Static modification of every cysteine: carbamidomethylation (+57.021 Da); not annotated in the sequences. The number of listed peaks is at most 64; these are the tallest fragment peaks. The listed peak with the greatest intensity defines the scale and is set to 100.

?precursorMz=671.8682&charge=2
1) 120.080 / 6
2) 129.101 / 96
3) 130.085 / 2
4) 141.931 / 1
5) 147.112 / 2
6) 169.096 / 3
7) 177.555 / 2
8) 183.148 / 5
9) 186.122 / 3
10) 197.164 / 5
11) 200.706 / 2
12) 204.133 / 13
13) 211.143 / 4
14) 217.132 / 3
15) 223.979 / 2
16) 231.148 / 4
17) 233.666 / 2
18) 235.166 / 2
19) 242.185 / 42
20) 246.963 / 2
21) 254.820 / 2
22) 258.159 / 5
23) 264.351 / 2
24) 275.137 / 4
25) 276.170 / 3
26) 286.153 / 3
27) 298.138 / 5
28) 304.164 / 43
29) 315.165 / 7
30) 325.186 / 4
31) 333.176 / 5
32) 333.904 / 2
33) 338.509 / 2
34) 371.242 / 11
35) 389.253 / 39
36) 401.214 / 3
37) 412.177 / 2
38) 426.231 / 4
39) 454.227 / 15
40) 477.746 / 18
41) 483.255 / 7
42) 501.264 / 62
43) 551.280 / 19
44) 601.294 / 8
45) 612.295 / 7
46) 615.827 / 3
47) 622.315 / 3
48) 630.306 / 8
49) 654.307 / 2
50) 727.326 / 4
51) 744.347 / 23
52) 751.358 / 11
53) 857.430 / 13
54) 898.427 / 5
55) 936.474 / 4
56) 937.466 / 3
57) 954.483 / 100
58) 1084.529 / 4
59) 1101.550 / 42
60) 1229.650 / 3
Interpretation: IKFPINEPAEGK (0.99)
Molecular formula: C62H99N15O18
Monoisotopic mass: 1341.7293 Da
Bonds covered: 10 of 11
Measured neutral mass: 1341.722 Da
Interpreted peaks:
- 954.483: y9
- 129.101: y1-H2O
- 501.264: y5
- 242.185: b2
- 1101.550: y10
- 389.253: b3
- 744.347: y7
- 551.280: y10++
- 477.746: y9++
- 454.227: internal-PINE
- 204.133: y2
- 857.430: y8
- 371.242: b3-H2O
- 630.306: y6
- 612.295: y6-H2O
- 483.255: y5-H2O
- 315.165: y3-H2O
- 120.080: imm F
- 333.176: y3
- 298.138: internal-EPA
- 183.148: internal-PI-CO
- 727.326: y7-NH3
- 325.186: internal-PIN
- 211.143: internal-PI
- 936.474: y9-H2O
- 1084.529: y10-NH3
- 937.466: y9-NH3
- 186.122: y2-H2O
- 276.170: internal-KF
- 622.315: internal-PINEPA
- 1229.650: y11
- 169.096: internal-PA
- 412.177: internal-NEPA
- 130.085: y1-NH3
- 147.112: y1

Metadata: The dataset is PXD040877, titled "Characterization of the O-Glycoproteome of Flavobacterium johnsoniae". organism=Flavobacterium johnsoniae UW101. Sample conditions: strain: UW101; material: soluble fraction; extract: SDS-PAGE gel bands, trypsin digest. Digested with trypsin. Data acquired on Orbitrap Fusion Lumos.